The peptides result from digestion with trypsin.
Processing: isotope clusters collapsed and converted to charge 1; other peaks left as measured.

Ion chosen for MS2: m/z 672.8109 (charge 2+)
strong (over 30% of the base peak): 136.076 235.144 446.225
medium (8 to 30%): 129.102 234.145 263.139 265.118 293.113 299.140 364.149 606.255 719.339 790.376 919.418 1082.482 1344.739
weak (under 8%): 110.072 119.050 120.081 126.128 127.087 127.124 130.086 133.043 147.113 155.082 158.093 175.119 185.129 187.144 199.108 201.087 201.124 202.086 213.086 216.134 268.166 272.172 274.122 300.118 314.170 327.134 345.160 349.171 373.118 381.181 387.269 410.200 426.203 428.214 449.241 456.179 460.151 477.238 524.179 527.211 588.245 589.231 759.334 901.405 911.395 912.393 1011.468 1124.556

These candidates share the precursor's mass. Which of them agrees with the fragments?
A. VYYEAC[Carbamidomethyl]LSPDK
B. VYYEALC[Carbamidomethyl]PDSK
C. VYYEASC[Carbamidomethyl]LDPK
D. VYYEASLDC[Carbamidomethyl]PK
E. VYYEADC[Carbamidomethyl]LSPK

The peptide is VYYEALC[Carbamidomethyl]PDSK (B).

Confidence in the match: 0.99
Peak annotations:
ion	m/z
y1+	147.11
y2+	234.15
y3+	349.17
y4+	446.23
y5+	606.26
y6+	719.34
y7+	790.38
y8+	919.42
y9+	1082.48
b2+	263.14
b3+	426.20
y1-H2O+	129.10
y1-NH3+	130.09
y2-H2O+	216.13
y4-H2O+	428.21
y5-H2O+	588.25
y5-NH3+	589.23
y8-H2O+	901.41
a2+	235.14
int AL	185.13
int EA	201.09
int PD	213.09
int YE-CO	265.12
int LC[Carbamidomethyl]	274.12
int YE	293.11
int YY-CO	299.14
int PDS	300.12
int EAL	314.17
int YY	327.13
int ALC[Carbamidomethyl]	345.16
int YEA	364.15
int C[Carbamidomethyl]PD	373.12
int YYE	456.18
int C[Carbamidomethyl]PDS	460.15
int YEAL	477.24
int YYEA	527.21
imm(C(cam))	133.04
imm(Y)	136.08